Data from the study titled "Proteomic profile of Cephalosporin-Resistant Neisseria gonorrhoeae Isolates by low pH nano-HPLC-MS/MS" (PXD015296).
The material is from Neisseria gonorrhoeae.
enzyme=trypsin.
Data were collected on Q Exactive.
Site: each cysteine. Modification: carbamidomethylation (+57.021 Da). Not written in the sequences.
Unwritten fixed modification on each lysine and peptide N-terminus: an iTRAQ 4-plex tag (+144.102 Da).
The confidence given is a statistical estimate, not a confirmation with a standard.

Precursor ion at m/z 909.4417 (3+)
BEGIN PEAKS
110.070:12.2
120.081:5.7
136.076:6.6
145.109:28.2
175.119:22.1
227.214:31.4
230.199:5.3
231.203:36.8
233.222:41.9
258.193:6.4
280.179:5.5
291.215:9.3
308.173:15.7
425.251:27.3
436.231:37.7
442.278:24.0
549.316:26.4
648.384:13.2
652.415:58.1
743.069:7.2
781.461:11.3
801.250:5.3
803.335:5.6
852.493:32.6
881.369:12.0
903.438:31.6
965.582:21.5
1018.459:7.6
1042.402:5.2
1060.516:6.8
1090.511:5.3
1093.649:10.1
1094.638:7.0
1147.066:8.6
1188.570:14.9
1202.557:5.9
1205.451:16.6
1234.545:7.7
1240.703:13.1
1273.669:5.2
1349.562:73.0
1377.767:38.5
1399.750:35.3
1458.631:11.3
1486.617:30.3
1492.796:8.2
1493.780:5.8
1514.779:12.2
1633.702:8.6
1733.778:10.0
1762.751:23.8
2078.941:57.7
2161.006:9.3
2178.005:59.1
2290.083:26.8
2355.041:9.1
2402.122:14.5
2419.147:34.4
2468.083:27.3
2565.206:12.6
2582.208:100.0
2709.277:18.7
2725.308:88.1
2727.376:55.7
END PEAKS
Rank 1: YQIVGCTMDDHFQIAEPIPGIR with a sodium ion in place of a proton (+21.982 Da) (unlocalised) - strong
Precursor neutral mass: 2725.303 Da
Ion assignments:
m/z 175.12: y1
m/z 442.28: y4
m/z 652.42: y6
m/z 781.46: y7
m/z 852.49: y8
m/z 965.58: y9
m/z 1093.65: y10
m/z 1240.70: y11
m/z 1377.77: y12
m/z 1492.80: y13
m/z 2078.94: y18
m/z 2178.01: y19
m/z 2419.15: y21
m/z 308.17: b1
m/z 436.23: b2
m/z 549.32: b3
m/z 648.38: b4
m/z 1234.55: b9
m/z 1349.56: b10
m/z 1486.62: b11
m/z 1633.70: b12
m/z 881.37: b13++
m/z 425.25: y4-NH3
m/z 2161.01: y19-NH3
m/z 2402.12: y21-NH3
m/z 280.18: a1
m/z 1458.63: a11
m/z 903.44: p-H2O+++
m/z 110.07: imm H
m/z 120.08: imm F
m/z 136.08: imm Y
m/z 145.11: intact tag